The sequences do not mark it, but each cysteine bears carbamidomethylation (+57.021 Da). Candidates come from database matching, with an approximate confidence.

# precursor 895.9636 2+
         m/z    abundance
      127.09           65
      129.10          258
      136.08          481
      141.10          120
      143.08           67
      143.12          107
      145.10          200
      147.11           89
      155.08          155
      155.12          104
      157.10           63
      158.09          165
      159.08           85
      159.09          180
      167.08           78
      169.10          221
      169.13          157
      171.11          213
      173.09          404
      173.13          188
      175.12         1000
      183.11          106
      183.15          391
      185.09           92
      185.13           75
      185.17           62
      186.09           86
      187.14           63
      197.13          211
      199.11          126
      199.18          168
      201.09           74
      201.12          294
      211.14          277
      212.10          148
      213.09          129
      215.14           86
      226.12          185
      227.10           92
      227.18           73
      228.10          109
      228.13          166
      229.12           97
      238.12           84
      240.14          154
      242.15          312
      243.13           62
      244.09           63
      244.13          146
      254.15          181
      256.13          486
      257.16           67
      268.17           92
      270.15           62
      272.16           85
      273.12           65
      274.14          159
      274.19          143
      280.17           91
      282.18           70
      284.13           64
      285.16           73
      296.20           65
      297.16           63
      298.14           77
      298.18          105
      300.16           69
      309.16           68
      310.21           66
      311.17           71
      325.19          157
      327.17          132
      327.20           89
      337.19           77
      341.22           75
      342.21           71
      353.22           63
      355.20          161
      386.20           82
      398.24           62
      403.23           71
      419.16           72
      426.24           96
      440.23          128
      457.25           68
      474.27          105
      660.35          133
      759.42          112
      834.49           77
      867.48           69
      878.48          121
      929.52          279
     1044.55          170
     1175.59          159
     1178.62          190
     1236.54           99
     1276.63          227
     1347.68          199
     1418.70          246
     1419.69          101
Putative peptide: TATVAATMDAVVWALDR (prob. 0.99)
PTMs: none; Elemental formula: C78H127N21O25S; Calculated mass: 1789.9033 Da; Share of listed intensity explained: 42%; Backbone bonds with an ion: 13 of 16; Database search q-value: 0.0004; Measured neutral mass: 1789.913 Da
Matched peaks: 145.10: a2, 155.08: b2-H2O, 158.09: y1-NH3, 159.09: W immonium, 173.09: b2, 175.12: y1, 226.12: int(AAT-H2O), 242.15: int(VAA), 244.13: int(AAT), 254.15: int(ATV-H2O), 256.13: b3-H2O, 272.16: int(ATV), 273.12: y2-NH3, 274.14: b3, 300.16: int(ALD), 355.20: b4-H2O, 386.20: y3-NH3, 403.23: y3, 419.16: int(ATMD), 426.24: b5-H2O, 457.25: y4-NH3, 474.27: y4, 660.35: y5, 759.42: y6, 929.52: y8, 1044.55: y9, 1175.59: y10, 1276.63: y11, 1347.68: y12, 1418.70: y13

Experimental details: Species sampled: Chlamydomonas reinhardtii. Sample conditions: strain: M32; genotype: wild type; material: isolated cilia. Digestion was done with trypsin. Peptides were fragmented with HCD and the spectra were recorded on Q Exactive HF.